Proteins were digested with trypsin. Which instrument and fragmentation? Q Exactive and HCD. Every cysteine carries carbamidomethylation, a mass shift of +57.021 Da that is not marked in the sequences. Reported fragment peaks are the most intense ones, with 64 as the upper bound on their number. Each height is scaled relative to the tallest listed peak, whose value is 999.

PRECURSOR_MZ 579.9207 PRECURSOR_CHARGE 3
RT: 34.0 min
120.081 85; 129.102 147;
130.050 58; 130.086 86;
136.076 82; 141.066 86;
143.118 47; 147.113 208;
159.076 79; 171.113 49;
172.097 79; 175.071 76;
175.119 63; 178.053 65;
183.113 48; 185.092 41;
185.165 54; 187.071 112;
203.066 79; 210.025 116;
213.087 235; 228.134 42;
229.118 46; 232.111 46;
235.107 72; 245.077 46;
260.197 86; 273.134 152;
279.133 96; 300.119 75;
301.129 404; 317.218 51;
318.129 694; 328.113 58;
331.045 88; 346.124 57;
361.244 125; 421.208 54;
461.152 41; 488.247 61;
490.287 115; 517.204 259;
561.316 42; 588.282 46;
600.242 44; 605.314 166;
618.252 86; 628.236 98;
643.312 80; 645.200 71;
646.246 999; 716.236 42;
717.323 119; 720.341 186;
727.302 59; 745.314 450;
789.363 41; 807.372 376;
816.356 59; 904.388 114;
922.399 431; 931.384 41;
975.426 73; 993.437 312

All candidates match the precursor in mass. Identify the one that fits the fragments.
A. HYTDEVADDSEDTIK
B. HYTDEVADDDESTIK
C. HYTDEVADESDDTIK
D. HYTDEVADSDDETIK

Answer: D
Per candidate, the matched b and y ions number 13 for A, 12 for B, 12 for C and 15 for D.

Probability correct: 0.99
Fragment assignments:
- y1-H2O, 129.10
- y1-NH3, 130.09
- imm(Y), 136.08
- int(VA-CO), 143.12
- y1, 147.11
- int(AD-CO), 159.08
- int(VA), 171.11
- int(DS-CO), 175.07
- int(AD), 187.07
- int(DS), 203.07
- int(EV), 229.12
- int(DE), 245.08
- y2, 260.20
- a2, 273.13
- b2, 301.13
- int(TDE-H2O), 328.11
- int(TDE), 346.12
- y3, 361.24
- int(DDET), 461.15
- y4, 490.29
- b4, 517.20
- y5-NH3, 588.28
- y5, 605.31
- a5, 618.25
- b5-H2O, 628.24
- b5, 646.25
- a6, 717.32
- y6, 720.34
- b6-H2O, 727.30
- b6, 745.31
- y7-H2O, 789.36
- y7, 807.37
- b7, 816.36
- y8-H2O, 904.39
- y8, 922.40
- b8, 931.38
- y9-H2O, 975.43
- y9, 993.44